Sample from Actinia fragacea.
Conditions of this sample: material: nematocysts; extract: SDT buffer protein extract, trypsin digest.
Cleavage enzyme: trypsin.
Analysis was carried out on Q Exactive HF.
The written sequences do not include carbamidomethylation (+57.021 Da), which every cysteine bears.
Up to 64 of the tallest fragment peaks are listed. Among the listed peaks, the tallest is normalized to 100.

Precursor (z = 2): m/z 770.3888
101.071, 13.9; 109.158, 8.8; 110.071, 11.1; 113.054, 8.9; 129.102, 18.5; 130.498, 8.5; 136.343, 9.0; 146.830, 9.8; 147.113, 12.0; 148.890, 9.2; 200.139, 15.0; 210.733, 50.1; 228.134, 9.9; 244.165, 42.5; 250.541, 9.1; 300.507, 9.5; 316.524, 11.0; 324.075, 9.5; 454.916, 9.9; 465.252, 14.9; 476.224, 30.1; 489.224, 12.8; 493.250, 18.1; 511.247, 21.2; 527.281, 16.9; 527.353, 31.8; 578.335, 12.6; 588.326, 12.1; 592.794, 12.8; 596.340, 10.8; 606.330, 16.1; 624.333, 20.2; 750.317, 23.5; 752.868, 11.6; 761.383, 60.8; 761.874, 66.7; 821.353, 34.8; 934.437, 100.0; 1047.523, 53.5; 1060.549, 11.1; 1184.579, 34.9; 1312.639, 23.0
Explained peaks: y4 = 489.224, y7 = 750.317, y8 = 821.353, y9 = 934.437, y10 = 1047.523, y11 = 1184.579, y11 2+ = 592.794, y12 = 1312.639, b2 = 228.134, b4 = 493.250, b5 = 606.330, b4-NH3 = 476.224, b5-H2O = 588.326, a1 = 101.071, a2 = 200.139, a4 = 465.252, a5 = 578.335, p-H2O 2+ = 761.383, p-NH3 2+ = 761.874, imm H = 110.071
Top hit: QVQHILASSSPCGR - confident
Elemental formula: C63H106N22O21S
Calculated monoisotopic mass: 1538.7624 Da
Error: +0.4 ppm
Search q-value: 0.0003
Protein match: Protein transport protein Sec31A (LOC116289901, A0A6P8HC51)
Residues: 180-193
Observed mass: 1538.763 Da